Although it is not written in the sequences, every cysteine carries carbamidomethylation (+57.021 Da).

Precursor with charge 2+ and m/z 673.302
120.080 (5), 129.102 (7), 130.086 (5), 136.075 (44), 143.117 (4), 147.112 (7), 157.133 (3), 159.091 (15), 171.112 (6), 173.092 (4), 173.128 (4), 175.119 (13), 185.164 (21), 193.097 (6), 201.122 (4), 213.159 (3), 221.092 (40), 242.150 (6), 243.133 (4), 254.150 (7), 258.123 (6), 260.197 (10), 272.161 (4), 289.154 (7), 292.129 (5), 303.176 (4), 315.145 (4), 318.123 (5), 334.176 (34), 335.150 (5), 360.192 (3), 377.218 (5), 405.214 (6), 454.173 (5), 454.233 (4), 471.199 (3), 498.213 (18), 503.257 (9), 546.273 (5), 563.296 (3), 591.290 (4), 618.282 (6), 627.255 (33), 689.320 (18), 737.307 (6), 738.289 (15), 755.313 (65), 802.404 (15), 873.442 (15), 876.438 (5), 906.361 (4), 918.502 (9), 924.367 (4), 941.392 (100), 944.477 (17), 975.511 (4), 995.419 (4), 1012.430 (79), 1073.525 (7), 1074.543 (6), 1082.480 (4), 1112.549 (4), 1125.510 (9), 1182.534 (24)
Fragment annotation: {"175.119": "y1 +R", "335.150": "y2 +C", "498.213": "y3 +Y", "627.255": "y4 +E", "755.313": "y5 +Q", "941.392": "y6 +W", "471.199": "y6++", "1012.430": "y7 +A", "1125.510": "y8 +L", "1182.534": "y9 +G", "221.092": "b2 +YG", "334.176": "b3 +L", "405.214": "b4 +A", "591.290": "b5 +W", "318.123": "y2-NH3", "737.307": "y5-H2O", "738.289": "y5-NH3", "924.367": "y6-NH3", "193.097": "a2", "377.218": "a4", "563.296": "a5", "143.117": "int GL-CO", "171.112": "int GL", "242.150": "int GLA", "258.123": "int AW", "315.145": "int WQ", "136.075": "immonium Y", "159.091": "immonium W"}
Sequences that fit:
* YGLAWQEYCR (confidence 0.99)
Chemical formula: C61H84N16O17S
Theoretical neutral mass: 1344.5921 Da
Backbone bonds with an ion: 9 of 9
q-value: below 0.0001
Taxon: Homo sapiens
Order taken from the database: none

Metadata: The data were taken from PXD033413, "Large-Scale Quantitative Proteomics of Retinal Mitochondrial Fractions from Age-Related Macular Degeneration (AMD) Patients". Origin (species): Homo sapiens. Conditions of this sample: material: retinal pigment epithelium, organelle-enriched fraction; clinical group: early AMD (Minnesota Grading System stage 2). Cleavage enzyme: trypsin. Data were collected on Orbitrap Fusion Lumos.